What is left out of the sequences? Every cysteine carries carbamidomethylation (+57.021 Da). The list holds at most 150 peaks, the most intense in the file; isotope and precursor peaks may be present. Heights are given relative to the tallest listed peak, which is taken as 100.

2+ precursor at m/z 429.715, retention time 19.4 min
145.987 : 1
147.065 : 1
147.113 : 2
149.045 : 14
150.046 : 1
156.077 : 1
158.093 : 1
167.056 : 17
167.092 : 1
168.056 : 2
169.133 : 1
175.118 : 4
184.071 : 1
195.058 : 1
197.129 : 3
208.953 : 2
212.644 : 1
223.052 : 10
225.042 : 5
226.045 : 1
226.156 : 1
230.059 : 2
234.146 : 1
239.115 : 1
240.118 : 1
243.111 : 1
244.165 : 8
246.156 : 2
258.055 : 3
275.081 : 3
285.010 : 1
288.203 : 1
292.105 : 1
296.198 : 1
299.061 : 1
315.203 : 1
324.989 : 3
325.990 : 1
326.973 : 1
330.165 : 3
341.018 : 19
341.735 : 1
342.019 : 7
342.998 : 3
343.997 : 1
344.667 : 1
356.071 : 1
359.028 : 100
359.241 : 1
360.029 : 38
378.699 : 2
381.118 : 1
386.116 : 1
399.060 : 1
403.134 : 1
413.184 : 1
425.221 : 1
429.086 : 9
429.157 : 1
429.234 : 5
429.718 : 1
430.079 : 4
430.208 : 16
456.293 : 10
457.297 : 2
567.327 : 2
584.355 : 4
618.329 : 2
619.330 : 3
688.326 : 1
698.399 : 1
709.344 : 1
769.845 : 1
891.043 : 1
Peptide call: CNQPLAR
P(correct): 90%
Next best: none
PTMs: only the fixed ones
Calculated monoisotopic mass: 857.4178 Da
Explained intensity: 10%
Bond coverage: 6 of 6
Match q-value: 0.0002
Source protein: Zyxin (Zyx, Q62523)
Taxon: Mus musculus
Measured neutral mass: 857.415 Da
Residues whose order the peaks leave open: none
Peak labels:
y1-NH3 158.09
y1 175.12
y2 246.16
b2-NH3 258.06
b2 275.08
y3 359.24
b3-NH3 386.12
b3 403.13
parent²⁺ 429.72
y4 456.29
y4 M+1 457.30
y5-NH3 567.33
y5 584.36
y6 698.40

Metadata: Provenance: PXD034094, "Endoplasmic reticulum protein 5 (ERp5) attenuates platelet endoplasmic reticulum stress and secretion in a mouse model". In terms of species, the sample is from Mus musculus. Protease for the digest: trypsin. Instrument = Q Exactive HF; fragmentation = HCD.